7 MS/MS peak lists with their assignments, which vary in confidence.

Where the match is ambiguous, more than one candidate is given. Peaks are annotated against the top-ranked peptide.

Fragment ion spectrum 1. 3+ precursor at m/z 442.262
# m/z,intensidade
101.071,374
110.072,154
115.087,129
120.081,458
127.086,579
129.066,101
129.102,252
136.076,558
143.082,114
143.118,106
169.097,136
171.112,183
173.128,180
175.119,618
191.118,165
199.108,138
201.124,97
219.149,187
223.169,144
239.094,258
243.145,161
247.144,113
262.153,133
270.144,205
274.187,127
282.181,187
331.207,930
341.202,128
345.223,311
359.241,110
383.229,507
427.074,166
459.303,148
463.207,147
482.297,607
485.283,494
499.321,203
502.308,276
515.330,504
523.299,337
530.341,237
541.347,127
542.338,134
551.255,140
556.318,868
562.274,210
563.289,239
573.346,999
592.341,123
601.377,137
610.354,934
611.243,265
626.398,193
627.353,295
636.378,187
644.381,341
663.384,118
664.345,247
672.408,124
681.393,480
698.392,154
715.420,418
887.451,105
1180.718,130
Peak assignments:
- Q immonium, 101.071
- AA-CO internal, 115.087
- AA internal, 143.082
- PA internal, 169.097
- a2, 171.112
- y1, 175.119
- b2, 199.108
- y4-NH3 2+, 243.145
- b3, 270.144
- y2, 274.187
- PAL internal, 282.181
- y3, 331.207
- b4, 383.229
- b5, 482.297
- y4-NH3, 485.283
- y4, 502.308
- y5-NH3, 556.318
- y5, 573.346
- b6-H2O, 592.341
- b6, 610.354
- y6-NH3, 627.353
- y6, 644.381
- b7-H2O, 663.384
- b7, 681.393
- y7-NH3, 698.392
- y7, 715.420
What it could be:
1) TPALVQAAAK(carb)GVR | 90%
Mods: carbamylation on K10; Residues whose order the peaks leave open: T1-P2

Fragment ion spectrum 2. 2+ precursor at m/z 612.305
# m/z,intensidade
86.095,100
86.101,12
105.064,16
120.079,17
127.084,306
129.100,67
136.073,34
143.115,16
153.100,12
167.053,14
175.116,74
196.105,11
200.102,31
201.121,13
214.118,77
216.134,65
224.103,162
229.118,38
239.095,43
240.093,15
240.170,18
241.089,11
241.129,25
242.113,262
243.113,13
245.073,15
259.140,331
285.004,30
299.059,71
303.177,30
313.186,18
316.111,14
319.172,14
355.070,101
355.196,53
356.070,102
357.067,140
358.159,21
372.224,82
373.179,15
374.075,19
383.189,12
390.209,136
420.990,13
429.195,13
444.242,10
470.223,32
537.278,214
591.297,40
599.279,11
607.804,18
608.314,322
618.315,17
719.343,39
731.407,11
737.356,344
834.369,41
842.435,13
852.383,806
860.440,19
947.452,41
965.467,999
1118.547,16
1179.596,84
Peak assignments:
- L/I immonium, 86.095
- F immonium, 120.079
- y1, 175.116
- LD internal, 229.118
- b2-H2O, 241.129
- b2-NH3, 242.113
- b2, 259.140
- y2, 303.177
- b3-NH3, 355.196
- LDE internal, 358.159
- b3, 372.224
- y3-NH3, 373.179
- y3, 390.209
- LDEA internal, 429.195
- b4-NH3, 470.223
- y4, 537.278
- y5, 608.314
- y6-H2O, 719.343
- y6, 737.356
- y7-H2O, 834.369
- y7, 852.383
- y8-H2O, 947.452
- y8, 965.467
What it could be:
1) SK(carb)LDEAFSQR | 90%
Mods: carbamylation on K2; Residues whose order the peaks leave open: S1-K2

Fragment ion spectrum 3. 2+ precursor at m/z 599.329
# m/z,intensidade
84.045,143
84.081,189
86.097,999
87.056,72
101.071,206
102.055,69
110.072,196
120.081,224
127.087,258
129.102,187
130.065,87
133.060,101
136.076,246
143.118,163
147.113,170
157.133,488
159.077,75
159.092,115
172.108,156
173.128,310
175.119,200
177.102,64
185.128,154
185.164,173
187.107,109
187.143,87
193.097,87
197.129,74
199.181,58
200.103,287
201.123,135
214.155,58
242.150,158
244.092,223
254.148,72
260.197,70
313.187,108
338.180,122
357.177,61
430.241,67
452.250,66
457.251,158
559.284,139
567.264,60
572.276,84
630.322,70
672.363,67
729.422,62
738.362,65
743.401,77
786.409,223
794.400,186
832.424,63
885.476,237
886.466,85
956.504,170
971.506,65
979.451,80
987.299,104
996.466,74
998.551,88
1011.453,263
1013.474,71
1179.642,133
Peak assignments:
- E-H2O immonium, 84.045
- L/I immonium, 86.097
- a1, 101.071
- E immonium, 102.055
- y1, 175.119
- a2, 214.155
- b2, 242.150
- b3, 313.187
- y4, 430.241
- y5, 559.284
- y6, 630.322
- y7, 743.401
- y9, 885.476
What it could be:
1) QLAAALAESAPR | 80%

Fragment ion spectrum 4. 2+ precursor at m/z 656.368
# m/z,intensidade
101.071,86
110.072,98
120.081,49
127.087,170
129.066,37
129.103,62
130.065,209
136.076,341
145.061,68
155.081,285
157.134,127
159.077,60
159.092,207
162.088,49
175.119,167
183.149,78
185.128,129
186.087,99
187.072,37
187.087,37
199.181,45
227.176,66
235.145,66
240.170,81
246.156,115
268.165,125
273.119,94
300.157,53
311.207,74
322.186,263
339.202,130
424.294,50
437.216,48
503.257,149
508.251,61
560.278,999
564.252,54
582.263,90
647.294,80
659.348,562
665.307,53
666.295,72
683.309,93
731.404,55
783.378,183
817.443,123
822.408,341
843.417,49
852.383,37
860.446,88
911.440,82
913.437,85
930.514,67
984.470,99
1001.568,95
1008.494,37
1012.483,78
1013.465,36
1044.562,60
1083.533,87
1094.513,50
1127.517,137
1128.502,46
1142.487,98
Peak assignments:
- a2, 127.087
- y1-H2O, 129.103
- b2, 155.081
- a3, 240.170
- b3, 268.165
- a4, 311.207
- b4, 339.202
- y6, 731.404
- y7-NH3, 843.417
- y7, 860.446
- y9, 1044.562
What it could be:
1) GPIAIEAIK(carb)DNK | 30%
2) GPIAIEAIKDNK(carb) | 10%
Same sequence; the site is what is uncertain.

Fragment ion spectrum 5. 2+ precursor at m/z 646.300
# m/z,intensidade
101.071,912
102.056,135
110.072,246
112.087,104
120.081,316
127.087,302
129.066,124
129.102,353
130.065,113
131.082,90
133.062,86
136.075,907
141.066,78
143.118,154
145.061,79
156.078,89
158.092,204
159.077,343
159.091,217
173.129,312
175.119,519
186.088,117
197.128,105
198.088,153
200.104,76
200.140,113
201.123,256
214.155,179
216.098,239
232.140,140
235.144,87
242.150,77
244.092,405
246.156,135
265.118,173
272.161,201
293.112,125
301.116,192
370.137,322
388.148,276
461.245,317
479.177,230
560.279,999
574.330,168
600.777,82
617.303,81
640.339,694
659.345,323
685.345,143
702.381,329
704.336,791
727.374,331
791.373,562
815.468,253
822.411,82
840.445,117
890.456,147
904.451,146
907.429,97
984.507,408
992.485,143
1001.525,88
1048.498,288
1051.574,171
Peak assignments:
- a1, 101.071
- R-NH3 immonium, 112.087
- b1, 129.066
- y1-NH3, 158.092
- y1, 175.119
- a2, 216.098
- y2, 232.140
- b2, 244.092
- b3, 301.116
- b4-H2O, 370.137
- b4, 388.148
- y6-CH4SO, 640.339
- y6, 704.336
- y7-CH4SO, 727.374
- y7, 791.373
- y8, 904.451
- y10-CH4SO, 984.507
- y10, 1048.498
What it could be:
1) (cam)-ADGSLSPLDM(ox)GR | 55%
2) AD(cam)GSLSPLDM(ox)GR | 35%
Same sequence; the site is what is uncertain.

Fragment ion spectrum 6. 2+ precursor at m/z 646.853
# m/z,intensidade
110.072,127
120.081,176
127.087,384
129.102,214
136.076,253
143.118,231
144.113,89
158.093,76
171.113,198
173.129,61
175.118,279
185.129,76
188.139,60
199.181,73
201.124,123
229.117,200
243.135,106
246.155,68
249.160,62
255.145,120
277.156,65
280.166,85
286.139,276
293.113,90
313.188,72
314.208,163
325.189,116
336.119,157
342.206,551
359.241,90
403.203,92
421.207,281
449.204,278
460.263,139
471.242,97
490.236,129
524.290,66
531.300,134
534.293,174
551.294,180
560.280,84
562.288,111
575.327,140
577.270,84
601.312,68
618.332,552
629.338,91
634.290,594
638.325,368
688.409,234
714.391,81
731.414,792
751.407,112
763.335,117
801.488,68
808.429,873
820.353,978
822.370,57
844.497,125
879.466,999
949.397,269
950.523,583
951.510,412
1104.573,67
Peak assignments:
- Y immonium, 136.076
- a2, 143.118
- y1-NH3, 158.093
- b2, 171.113
- y1, 175.118
- b3, 286.139
- IIS internal, 314.208
- GDY internal, 336.119
- a4, 421.207
- b4, 449.204
- y4, 460.263
- y5, 531.300
- a5, 534.293
- b5, 562.288
- y6-NH3, 601.312
- y6, 618.332
- y7-NH3, 714.391
- y7, 731.414
- y8, 844.497
- y10-H2O, 1104.573
What it could be:
1) IGDYIISAGGK(carb)R | 90%
Mods: carbamylation on K11; Residues whose order the peaks leave open: I1-G2, G9-K11

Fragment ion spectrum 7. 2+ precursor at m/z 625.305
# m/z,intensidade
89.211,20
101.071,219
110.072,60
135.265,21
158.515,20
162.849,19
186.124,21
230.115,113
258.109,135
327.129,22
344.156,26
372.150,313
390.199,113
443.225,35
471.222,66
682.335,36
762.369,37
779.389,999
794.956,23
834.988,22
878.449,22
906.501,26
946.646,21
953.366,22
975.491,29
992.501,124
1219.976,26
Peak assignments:
- Q immonium, 101.071
- H immonium, 110.072
- a2, 230.115
- b2, 258.109
- a3, 344.156
- b3, 372.150
- y7 2+, 390.199
- a4, 443.225
- b4, 471.222
- y6, 682.335
- y7-NH3, 762.369
- y7, 779.389
- y8, 878.449
- y9, 992.501
What it could be:
1) AE(cam)NVPGQHGQR | 30%
2) (cam)-AENVPGQHGQR | 10%
Same sequence; the site is what is uncertain.

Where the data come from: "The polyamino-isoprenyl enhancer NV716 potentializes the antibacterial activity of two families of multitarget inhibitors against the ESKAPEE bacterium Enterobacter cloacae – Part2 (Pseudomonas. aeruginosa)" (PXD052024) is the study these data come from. The sample is from Pseudomonas aeruginosa BWHPSA046. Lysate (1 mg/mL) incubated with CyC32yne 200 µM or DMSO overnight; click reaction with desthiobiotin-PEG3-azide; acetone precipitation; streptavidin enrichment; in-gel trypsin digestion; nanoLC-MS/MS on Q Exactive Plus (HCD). The protease used was trypsin. Acquired on Q Exactive Plus. Where isotope peaks gave a fragment's charge, it was converted to its singly charged m/z.